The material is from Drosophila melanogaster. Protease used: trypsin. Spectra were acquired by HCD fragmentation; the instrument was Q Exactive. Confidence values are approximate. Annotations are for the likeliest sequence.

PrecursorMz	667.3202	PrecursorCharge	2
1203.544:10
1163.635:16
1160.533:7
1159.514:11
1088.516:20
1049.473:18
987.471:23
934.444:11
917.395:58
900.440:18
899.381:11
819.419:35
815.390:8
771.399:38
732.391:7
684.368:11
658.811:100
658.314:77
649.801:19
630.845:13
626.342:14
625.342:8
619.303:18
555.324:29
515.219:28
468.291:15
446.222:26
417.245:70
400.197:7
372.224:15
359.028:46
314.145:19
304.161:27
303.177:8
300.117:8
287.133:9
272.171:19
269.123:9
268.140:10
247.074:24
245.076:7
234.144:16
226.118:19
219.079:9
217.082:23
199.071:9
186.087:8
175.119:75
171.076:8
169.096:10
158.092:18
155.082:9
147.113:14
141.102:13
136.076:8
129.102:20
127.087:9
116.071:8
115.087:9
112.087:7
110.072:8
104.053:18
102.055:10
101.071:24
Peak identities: 175.119: y1 +R, 304.161: y2 +E, 417.245: y3 +I, 619.303: y5 +SD, 732.391: y6 +I, 819.419: y7 +S, 934.444: y8 +D, 1049.473: y9 +D, 400.197: b3 +QRD, 515.219: b4 +D, 917.395: b8, 1159.514: b10 +IE, 158.092: y1-NH3, 287.133: y2-NH3, 268.140: b2-NH3, 899.381: b8-H2O, 101.071: a1, 658.314: parent-H2O^2, 658.811: parent-NH3^2, 102.055: imm(E), 112.087: imm(R-NH3)
Peptide call: QRDDSISDIER 0.99
PTMs: none; Molecular formula: C52H88N18O23; Calculated monoisotopic mass: 1332.6270 Da; Intensity explained: 49%; Backbone bonds with an ion: 8 of 10; Source protein: IP09819p (Dmel\CG15602, Q4QQ70); Taxon: Drosophila melanogaster; Precursor neutral mass: 1332.626 Da